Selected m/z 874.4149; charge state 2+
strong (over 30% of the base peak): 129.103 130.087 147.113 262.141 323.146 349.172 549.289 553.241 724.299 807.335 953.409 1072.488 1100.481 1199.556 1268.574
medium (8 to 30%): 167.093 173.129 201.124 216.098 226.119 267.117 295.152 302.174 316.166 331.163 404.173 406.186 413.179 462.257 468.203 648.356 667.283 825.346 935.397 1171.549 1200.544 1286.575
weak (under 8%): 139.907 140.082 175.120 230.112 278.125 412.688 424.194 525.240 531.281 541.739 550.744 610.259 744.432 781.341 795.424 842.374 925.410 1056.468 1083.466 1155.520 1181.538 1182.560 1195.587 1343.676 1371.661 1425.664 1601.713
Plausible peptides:
1. H[+57.0215]QTEGGGTQFVSLSDK | uncertain
2. [+57.0215]-HQTEGGGTQFVSLSDK | outside chance
Annotation for the first candidate:
147.113	y1
262.141	y2
349.172	y3
462.257	y4
549.289	y5
648.356	y6
795.424	y7
1195.587	y12
323.146	b2
424.194	b3
553.241	b4
610.259	b5
667.283	b6
724.299	b7
825.346	b8
413.179	b8^2+
953.409	b9
1100.481	b10
550.744	b10^2+
1199.556	b11
1286.575	b12
1601.713	b15
129.103	y1-H2O
130.087	y1-NH3
331.163	y3-H2O
531.281	y5-H2O
406.186	b3-H2O
807.335	b8-H2O
404.173	b8-H2O^2+
935.397	b9-H2O
468.203	b9-H2O^2+
1083.466	b10-NH3
541.739	b10-H2O^2+
1181.538	b11-H2O
1268.574	b12-H2O
167.093	a1
295.152	a2
525.240	a4
925.410	a9
1072.488	a10
1171.549	a11
173.129	int. SL-CO
201.124	int. SL
216.098	int. GGT
230.112	int. QT

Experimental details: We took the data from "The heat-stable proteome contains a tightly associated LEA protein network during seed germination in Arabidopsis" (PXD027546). The sample was taken from Arabidopsis thaliana. Recorded for this sample: strain: Col-0; genotype: wild type; extract: heat-stable protein fraction. The enzyme used for digestion was trypsin. Run on Q Exactive HF, fragmented with HCD.